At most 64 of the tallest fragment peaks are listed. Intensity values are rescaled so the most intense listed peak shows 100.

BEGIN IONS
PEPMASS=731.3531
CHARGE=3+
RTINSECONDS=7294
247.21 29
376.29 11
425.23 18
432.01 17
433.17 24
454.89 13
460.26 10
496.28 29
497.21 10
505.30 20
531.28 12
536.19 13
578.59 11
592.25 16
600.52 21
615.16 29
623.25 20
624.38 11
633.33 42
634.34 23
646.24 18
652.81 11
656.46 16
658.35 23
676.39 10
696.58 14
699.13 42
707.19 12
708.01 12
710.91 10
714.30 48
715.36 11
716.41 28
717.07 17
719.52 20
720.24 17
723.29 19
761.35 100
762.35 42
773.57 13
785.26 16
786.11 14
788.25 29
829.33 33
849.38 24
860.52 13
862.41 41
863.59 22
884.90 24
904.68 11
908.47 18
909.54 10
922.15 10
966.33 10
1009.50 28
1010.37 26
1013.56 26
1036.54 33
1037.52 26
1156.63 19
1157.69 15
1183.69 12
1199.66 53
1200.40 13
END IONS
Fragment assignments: 425.23 is y3 +YSR, 496.28 is y4 +A, 633.33 is y5 +H, 862.41 is y7 +TQ, 505.30 is y8(2+) +F, 1156.63 is y9 +F, 460.26 is b2 +[TMT6plex]-MV, 531.28 is b3 +A, 908.47 is b6 +DDF, 1036.54 is b7 +Q, 1183.69 is b8 +F, 592.25 is b8(2+), 849.38 is b12(2+), 884.90 is b13(2+) +A, 578.59 is y14(3+) or y9(2+), 716.41 is y11(2+) or b10(2+), 761.35 is y6 or b5, 1009.50 is y8 or b15(2+), 497.21 is y4+i, 863.59 is y7+i, 909.54 is b6+i, 1037.52 is b7+i, 1157.69 is y9+i
Hits:
1. [TMT6plex]-MVADDFQFFTQHAYSR - 99%
PTMs: a TMT 6/10/11-plex tag on the N-terminus
Elemental formula: C97[13C]4H143N24[15N]O28S
Calculated monoisotopic mass: 2191.0360 Da
Mass error: +0.7 ppm
Explained intensity: 41%
Bonds covered: 9 of 15
Protein match: Proteasome subunit alpha type-6-B (PAPYR_4888, A0ABQ8UIP3)
Location: 1788-1803
Taxon: Paratrimastix pyriformis
Order taken from the database: M1-V2, D4-F6, T10-Q11, Y14-R16

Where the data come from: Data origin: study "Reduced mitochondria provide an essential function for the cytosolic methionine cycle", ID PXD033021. The sample was sourced from Paratrimastix pyriformis. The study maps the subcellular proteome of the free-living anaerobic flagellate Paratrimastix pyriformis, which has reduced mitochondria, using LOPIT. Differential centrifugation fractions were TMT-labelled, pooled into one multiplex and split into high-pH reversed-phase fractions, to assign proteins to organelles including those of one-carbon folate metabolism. Experimental condition: material: cells; tmt channels: differential centrifugation subcellular fractions (LOPIT). Proteins were digested with trypsin. Instrument: Orbitrap Fusion; fragmentation: CID. Low-resolution MS/MS; allow 0.5 m/z on fragment masses.